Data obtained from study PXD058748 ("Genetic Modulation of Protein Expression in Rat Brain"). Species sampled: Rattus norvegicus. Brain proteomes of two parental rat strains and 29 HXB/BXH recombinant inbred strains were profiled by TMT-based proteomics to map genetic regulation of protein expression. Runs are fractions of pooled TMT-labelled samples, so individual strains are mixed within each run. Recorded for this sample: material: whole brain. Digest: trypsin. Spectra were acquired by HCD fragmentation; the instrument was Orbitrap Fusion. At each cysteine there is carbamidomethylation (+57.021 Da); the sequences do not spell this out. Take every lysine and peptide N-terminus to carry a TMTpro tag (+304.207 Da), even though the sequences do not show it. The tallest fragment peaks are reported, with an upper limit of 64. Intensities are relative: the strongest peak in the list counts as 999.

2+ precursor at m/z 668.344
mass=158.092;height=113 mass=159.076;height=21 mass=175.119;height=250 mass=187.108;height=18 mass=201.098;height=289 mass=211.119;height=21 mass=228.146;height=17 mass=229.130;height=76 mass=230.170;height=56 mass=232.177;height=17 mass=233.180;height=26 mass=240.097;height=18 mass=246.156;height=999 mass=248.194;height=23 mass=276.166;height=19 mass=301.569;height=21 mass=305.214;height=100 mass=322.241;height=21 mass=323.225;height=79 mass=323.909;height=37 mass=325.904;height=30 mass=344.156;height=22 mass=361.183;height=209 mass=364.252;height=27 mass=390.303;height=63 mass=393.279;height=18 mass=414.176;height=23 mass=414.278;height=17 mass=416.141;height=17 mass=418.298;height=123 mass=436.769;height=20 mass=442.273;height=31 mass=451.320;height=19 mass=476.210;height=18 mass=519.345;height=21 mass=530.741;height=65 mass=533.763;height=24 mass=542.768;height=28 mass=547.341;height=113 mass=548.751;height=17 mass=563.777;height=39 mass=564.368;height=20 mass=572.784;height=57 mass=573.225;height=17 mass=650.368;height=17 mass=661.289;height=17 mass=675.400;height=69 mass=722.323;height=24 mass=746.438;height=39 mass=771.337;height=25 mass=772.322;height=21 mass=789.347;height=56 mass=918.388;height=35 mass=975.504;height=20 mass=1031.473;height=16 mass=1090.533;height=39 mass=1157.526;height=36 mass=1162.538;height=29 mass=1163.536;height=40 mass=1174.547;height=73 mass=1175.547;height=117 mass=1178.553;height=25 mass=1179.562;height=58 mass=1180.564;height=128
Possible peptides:
  LEQANDDAR: firm, 99%
Mods: only the fixed ones; Formula: C48[13C]7H91N15[15N]2O21; Bond coverage: 8 of 8; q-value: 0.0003; Source protein: Trafficking protein particle complex subunit 5 (Trappc5, B0BNE3); Organism: Rattus norvegicus; Neutral mass: 1334.673 Da; Stretches of unproven order: none
Fragment annotation: 175.12 y1 | 246.16 y2 | 361.18 y3 | 476.21 y4 | 661.29 y6 | 789.35 y7 | 918.39 y8 | 418.30 b1 | 547.34 b2 | 675.40 b3 | 746.44 b4 | 975.50 b6 | 1090.53 b7 | 158.09 y1-NH3 | 228.15 y2-H2O | 229.13 y2-NH3 | 344.16 y3-NH3 | 573.23 y5-NH3 | 771.34 y7-H2O | 772.32 y7-NH3 | 390.30 a1 | 519.35 a2 | 416.14 internal ANDD | 305.21 tag ion